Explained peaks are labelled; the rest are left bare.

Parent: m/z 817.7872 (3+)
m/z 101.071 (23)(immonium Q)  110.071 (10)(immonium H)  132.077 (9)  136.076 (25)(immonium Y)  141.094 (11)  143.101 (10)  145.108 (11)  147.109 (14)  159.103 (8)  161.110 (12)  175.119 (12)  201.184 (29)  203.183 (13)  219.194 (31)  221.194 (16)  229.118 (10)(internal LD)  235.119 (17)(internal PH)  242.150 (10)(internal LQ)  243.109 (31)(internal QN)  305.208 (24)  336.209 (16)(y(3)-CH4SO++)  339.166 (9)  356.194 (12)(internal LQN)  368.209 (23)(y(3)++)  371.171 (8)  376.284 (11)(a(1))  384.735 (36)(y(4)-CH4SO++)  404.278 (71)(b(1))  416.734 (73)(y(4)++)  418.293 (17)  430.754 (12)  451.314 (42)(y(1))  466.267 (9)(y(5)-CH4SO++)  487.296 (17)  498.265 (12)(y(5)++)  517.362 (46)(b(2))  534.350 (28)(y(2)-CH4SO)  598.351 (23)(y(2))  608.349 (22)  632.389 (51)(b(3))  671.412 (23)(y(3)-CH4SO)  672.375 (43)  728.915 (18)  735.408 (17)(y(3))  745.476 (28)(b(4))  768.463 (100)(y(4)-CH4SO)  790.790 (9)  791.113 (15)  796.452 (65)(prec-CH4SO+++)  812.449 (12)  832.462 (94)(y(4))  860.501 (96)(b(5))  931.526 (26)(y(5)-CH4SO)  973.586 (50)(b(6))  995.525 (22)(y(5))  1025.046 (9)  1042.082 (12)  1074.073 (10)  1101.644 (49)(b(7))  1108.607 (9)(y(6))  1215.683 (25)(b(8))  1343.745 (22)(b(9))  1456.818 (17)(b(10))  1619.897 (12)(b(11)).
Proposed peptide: [iTRAQ8plex]-VLDIDLQNQLYPHM[Oxidation]K[iTRAQ8plex], 99%
Modified residues: an iTRAQ 8-plex tag on the N-terminus, oxidation on M14 and an iTRAQ 8-plex tag on K15; Mass error: -2.2 ppm; Backbone bonds with an ion: 14 of 14; From protein: inositol-3-phosphate synthase (PHATRDRAFT_45120, B7FWI9); Residues: 156-170; Species: Phaeodactylum tricornutum

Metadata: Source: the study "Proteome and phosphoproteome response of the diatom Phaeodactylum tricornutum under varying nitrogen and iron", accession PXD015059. Derived from Phaeodactylum tricornutum. Experimental condition: material: cells. Proteins were subjected to digestion with trypsin. Instrument | LTQ Orbitrap Velos.